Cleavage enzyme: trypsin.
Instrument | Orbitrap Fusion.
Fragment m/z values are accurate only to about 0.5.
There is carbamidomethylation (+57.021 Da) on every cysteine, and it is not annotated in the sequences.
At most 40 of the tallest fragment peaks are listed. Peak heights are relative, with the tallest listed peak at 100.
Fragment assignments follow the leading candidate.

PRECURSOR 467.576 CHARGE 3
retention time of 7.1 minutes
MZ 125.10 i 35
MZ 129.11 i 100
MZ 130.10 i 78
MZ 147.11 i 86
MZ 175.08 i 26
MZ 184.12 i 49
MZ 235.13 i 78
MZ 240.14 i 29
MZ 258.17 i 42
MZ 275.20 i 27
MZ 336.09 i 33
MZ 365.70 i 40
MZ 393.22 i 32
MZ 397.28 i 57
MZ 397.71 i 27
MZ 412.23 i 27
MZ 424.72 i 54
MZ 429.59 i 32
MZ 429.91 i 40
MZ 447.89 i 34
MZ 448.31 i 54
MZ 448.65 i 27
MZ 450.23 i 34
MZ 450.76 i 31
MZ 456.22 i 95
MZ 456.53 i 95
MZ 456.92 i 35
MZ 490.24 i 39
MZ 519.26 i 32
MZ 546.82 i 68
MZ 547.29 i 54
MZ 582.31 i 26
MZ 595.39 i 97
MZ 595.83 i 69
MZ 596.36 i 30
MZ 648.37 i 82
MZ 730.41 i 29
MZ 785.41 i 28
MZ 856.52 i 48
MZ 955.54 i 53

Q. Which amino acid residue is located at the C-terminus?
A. Lysine (K).

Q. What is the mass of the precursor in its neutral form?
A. Result 1399.706 Da; calc: (m/z − 1.00728) × 3.

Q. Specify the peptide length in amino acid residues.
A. 12 residues.

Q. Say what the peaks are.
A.
147.11	y1
275.20	y2
519.26	y4
648.37	y5
785.41	y6
393.22	y6(2+)
856.52	y7
955.54	y8
546.82	y9(2+)
595.39	y10(2+)
397.71	y10(3+)
429.91	y11(3+)
129.11	y1-H2O
184.12	a2

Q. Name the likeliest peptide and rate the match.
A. NPPHVAHEMLQK [0.99]

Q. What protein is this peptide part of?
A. Sulfate adenylyltransferase (sat, A9A541), residues 192 to 203.

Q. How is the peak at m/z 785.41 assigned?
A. The m/z 785.41 peak is y6, meaning the last 6 residues (HEMLQK), charge 1+.

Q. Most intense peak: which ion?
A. m/z 129.11 represents y1-H2O, namely the last residue (K), charge 1+ after loss of water.